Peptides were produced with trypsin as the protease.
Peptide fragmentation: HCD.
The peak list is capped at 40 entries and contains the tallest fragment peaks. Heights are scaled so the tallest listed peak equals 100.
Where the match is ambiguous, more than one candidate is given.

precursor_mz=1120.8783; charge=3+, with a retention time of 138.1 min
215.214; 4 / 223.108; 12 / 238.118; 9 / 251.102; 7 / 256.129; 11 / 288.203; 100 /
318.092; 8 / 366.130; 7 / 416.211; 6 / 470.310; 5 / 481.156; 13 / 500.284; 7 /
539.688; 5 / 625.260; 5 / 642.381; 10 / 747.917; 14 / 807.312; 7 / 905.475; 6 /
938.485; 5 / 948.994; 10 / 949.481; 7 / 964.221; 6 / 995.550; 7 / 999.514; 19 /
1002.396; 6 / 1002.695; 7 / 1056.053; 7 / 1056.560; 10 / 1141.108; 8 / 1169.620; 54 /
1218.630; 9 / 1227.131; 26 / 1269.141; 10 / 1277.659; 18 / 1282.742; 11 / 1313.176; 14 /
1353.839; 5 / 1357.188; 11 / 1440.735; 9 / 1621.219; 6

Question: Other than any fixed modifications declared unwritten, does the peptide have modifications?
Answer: Yes, it is modified: deamidation on N10.

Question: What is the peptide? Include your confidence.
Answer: YSDDPASATN[+0.9840]GGLITSGSGNPDLEVATLRPDLR - 0.99

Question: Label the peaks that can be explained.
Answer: 223.108 (a(2)); 238.118 (internal PAS-18); 251.102 (b(2)); 256.129 (internal PAS); 288.203 (y(2)); 318.092 (internal SDD); 366.130 (b(3)); 481.156 (b(4)); 500.284 (y(4)); 747.917 (y(13)^2); 807.312 (b(8)); 905.475 (y(17)^2); 948.994 (y(18)^2); 999.514 (y(19)^2); 1056.053 (y(20)^2); 1056.560 (y(20)^2 13C); 1141.108 (y(22)^2); 1169.620 (y(23)^2); 1218.630 (y(24)-17^2); 1227.131 (y(24)^2); 1269.141 (y(25)-17^2); 1277.659 (y(25)^2); 1282.742 (y(11)); 1313.176 (y(26)^2); 1440.735 (y(29)^2)

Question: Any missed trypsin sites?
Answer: Zero missed sites.

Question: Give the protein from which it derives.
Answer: Peptidyl-prolyl cis-trans isomerase SurA (surA, Q8KAA2), residues 324 to 356.

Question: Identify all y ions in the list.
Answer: y2, y4, y11, y13, y17, y18, y19, y20, y22, y23, y24, y25, y26 and y29.